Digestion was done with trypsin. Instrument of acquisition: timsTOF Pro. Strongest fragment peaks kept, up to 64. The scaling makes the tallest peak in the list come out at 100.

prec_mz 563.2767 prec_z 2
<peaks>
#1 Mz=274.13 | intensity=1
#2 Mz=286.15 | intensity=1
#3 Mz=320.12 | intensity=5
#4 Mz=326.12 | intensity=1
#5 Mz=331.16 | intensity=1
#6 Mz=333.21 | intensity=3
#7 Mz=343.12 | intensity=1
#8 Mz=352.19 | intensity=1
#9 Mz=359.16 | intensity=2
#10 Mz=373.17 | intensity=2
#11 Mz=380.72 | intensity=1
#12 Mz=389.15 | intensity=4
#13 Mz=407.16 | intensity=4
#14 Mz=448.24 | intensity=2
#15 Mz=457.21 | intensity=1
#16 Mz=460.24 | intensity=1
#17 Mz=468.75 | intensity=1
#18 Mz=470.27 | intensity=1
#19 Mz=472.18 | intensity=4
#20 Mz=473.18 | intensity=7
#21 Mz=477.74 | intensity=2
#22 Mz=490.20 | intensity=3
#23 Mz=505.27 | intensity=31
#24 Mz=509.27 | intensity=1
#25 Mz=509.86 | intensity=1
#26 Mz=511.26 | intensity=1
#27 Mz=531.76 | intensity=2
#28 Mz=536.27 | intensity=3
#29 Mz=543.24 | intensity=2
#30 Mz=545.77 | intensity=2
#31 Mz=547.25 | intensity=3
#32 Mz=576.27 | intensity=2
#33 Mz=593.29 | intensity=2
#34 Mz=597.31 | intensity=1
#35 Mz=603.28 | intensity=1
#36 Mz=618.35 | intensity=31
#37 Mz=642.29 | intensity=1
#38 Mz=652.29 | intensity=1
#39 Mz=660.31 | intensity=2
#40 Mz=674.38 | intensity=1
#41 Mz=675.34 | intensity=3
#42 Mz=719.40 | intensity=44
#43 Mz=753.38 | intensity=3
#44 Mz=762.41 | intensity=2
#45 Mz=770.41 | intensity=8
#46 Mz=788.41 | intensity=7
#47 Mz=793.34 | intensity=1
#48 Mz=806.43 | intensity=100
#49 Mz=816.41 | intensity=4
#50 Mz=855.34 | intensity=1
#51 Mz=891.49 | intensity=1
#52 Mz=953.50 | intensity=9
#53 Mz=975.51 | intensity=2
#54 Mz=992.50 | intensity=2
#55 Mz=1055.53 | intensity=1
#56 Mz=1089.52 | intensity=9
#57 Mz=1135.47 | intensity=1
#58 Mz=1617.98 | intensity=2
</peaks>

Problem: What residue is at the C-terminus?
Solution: Lysine, symbol K.

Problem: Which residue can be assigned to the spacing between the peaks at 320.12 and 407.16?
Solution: The spacing of 87.04 matches serine (S), whose residue mass is 87.03.

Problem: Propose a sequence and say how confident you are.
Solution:
1) DGFSTIGDSVK	almost certain, 99%

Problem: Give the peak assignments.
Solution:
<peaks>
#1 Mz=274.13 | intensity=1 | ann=?
#2 Mz=286.15 | intensity=1 | ann=?
#3 Mz=320.12 | intensity=5 | ann=b_3+
#4 Mz=326.12 | intensity=1 | ann=?
#5 Mz=331.16 | intensity=1 | ann=?
#6 Mz=333.21 | intensity=3 | ann=y_3+
#7 Mz=343.12 | intensity=1 | ann=?
#8 Mz=352.19 | intensity=1 | ann=?
#9 Mz=359.16 | intensity=2 | ann=?
#10 Mz=373.17 | intensity=2 | ann=internal-IGDS
#11 Mz=380.72 | intensity=1 | ann=?
#12 Mz=389.15 | intensity=4 | ann=b_4-H2O+
#13 Mz=407.16 | intensity=4 | ann=b_4+
#14 Mz=448.24 | intensity=2 | ann=y_4+
#15 Mz=457.21 | intensity=1 | ann=?
#16 Mz=460.24 | intensity=1 | ann=?
#17 Mz=468.75 | intensity=1 | ann=?
#18 Mz=470.27 | intensity=1 | ann=?
#19 Mz=472.18 | intensity=4 | ann=?
#20 Mz=473.18 | intensity=7 | ann=?
#21 Mz=477.74 | intensity=2 | ann=?
#22 Mz=490.20 | intensity=3 | ann=b_5-H2O+
#23 Mz=505.27 | intensity=31 | ann=y_5+
#24 Mz=509.27 | intensity=1 | ann=?
#25 Mz=509.86 | intensity=1 | ann=?
#26 Mz=511.26 | intensity=1 | ann=?
#27 Mz=531.76 | intensity=2 | ann=?
#28 Mz=536.27 | intensity=3 | ann=?
#29 Mz=543.24 | intensity=2 | ann=?
#30 Mz=545.77 | intensity=2 | ann=?
#31 Mz=547.25 | intensity=3 | ann=?
#32 Mz=576.27 | intensity=2 | ann=?
#33 Mz=593.29 | intensity=2 | ann=?
#34 Mz=597.31 | intensity=1 | ann=?
#35 Mz=603.28 | intensity=1 | ann=b_6-H2O+
#36 Mz=618.35 | intensity=31 | ann=y_6+
#37 Mz=642.29 | intensity=1 | ann=?
#38 Mz=652.29 | intensity=1 | ann=?
#39 Mz=660.31 | intensity=2 | ann=?
#40 Mz=674.38 | intensity=1 | ann=?
#41 Mz=675.34 | intensity=3 | ann=?
#42 Mz=719.40 | intensity=44 | ann=y_7+
#43 Mz=753.38 | intensity=3 | ann=?
#44 Mz=762.41 | intensity=2 | ann=?
#45 Mz=770.41 | intensity=8 | ann=?
#46 Mz=788.41 | intensity=7 | ann=y_8-H2O+
#47 Mz=793.34 | intensity=1 | ann=b_8+
#48 Mz=806.43 | intensity=100 | ann=y_8+
#49 Mz=816.41 | intensity=4 | ann=?
#50 Mz=855.34 | intensity=1 | ann=?
#51 Mz=891.49 | intensity=1 | ann=?
#52 Mz=953.50 | intensity=9 | ann=y_9+
#53 Mz=975.51 | intensity=2 | ann=?
#54 Mz=992.50 | intensity=2 | ann=y_10-H2O+
#55 Mz=1055.53 | intensity=1 | ann=?
#56 Mz=1089.52 | intensity=9 | ann=?
#57 Mz=1135.47 | intensity=1 | ann=?
#58 Mz=1617.98 | intensity=2 | ann=?
</peaks>

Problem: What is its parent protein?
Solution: Lipase (AM587_10003767, W2GWB4), residues 194 to 204; the same sequence is also encoded elsewhere (other genes: 1).